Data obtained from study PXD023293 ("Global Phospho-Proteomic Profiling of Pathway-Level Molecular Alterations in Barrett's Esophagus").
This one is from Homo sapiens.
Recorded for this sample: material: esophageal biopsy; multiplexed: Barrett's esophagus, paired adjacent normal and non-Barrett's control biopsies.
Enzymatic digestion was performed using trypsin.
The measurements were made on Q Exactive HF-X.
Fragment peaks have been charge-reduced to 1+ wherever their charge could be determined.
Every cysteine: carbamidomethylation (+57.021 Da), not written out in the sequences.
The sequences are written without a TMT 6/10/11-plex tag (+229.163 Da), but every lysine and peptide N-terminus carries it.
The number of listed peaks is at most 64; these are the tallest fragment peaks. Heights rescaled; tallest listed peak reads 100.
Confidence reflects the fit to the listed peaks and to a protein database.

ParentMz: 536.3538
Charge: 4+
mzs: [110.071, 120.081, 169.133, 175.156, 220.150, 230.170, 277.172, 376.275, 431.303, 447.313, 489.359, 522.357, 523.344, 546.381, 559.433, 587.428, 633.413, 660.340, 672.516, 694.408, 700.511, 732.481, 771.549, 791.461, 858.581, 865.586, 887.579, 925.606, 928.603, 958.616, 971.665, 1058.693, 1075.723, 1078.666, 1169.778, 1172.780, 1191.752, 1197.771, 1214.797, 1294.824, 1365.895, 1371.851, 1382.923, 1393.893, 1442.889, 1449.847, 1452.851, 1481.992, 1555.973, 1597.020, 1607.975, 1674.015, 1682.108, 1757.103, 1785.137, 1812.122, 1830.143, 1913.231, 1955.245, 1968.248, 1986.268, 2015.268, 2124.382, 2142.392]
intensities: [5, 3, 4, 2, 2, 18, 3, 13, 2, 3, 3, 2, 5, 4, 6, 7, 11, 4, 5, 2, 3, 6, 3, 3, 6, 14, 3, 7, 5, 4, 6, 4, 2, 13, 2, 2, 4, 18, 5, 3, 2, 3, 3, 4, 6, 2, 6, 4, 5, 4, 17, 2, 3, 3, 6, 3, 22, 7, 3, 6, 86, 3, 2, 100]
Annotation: y1 +K = 376.275; y3 +LG = 546.381; y4 +S = 633.413; y5 +V = 732.481; y7 +PV = 928.603; y11 = 1371.851; y12 +A = 1442.889; y13 +I = 1555.973; b1 +K = 587.428; b2 +I = 700.511; b3 +A = 771.549; b4 +S = 858.581; b5 +L = 971.665; b6 +S = 1058.693; b7 +R = 1214.797; b11 = 1597.020; b7-17 = 1197.771; b8-17 = 1294.824; b9-17 = 1393.893; a1 = 559.433; a2 = 672.516; precursor = 2142.392; cleaved tag = 230.170
Rank 1: KIASLSRPVVSLGK
Posterior probability: 98%
Alternatives: none in contention
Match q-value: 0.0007 | From protein: Enoyl-CoA hydratase domain-containing protein 3, mitochondrial (ECHDC3, Q96DC8) | Position in protein: 239-252 | Residues whose order the peaks leave open: P8-V9, L12-G13